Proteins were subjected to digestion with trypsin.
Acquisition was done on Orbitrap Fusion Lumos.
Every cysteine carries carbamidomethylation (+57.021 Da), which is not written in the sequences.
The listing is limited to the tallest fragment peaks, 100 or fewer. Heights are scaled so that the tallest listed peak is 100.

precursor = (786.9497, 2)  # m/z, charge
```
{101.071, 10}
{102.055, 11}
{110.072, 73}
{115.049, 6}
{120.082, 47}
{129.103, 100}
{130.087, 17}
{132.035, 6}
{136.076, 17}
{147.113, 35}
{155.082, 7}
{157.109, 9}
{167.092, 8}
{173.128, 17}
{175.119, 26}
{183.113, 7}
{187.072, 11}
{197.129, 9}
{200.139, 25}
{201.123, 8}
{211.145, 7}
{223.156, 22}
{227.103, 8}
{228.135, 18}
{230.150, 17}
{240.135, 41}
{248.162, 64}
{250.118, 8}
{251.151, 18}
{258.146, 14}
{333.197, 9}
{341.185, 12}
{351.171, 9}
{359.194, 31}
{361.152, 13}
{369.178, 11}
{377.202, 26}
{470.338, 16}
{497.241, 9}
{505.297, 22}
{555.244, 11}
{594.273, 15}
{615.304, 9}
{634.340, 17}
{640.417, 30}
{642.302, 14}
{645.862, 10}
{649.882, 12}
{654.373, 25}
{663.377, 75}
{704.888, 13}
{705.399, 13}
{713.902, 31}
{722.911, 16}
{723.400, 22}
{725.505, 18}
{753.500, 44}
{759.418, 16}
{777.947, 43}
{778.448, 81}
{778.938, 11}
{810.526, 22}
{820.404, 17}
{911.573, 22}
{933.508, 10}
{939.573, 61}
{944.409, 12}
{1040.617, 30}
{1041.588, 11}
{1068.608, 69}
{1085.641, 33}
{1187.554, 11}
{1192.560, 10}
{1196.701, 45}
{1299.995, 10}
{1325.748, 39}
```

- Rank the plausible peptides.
  RLVSALIGEEKETK [confident, 99%]

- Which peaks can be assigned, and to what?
  * 129.103 = y1-18
* 778.448 = prec-17^2
* 663.377 = b12^2
* 1068.608 = b10
* 248.162 = y2
* 939.573 = b9
* 1196.701 = b11
* 753.500 = b7
* 777.947 = prec-18^2
* 240.135 = int EK-18
* 1325.748 = b12
* 147.113 = y1
* 713.902 = b13^2
* 359.194 = y3-18
* 1040.617 = a10
* 640.417 = b6
* 377.202 = y3
* 654.373 = b12-18^2
* 911.573 = a9
* 810.526 = b8
* 505.297 = y4
* 725.505 = a7
* 230.150 = y2-18
* 634.340 = y5
* 130.087 = y1-17
* 820.404 = y7
* 258.146 = int EK
* 704.888 = b13-18^2
* 102.055 = imm. E
* 187.072 = int GE

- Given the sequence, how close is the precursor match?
  Expected m/z 786.9514; deviation -2.2 ppm.

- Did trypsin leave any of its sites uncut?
  Yes, 2: after R1 and K11.

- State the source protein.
  A-kinase anchor protein 4 (AKAP4, Q5JQC9), residues 429 to 442.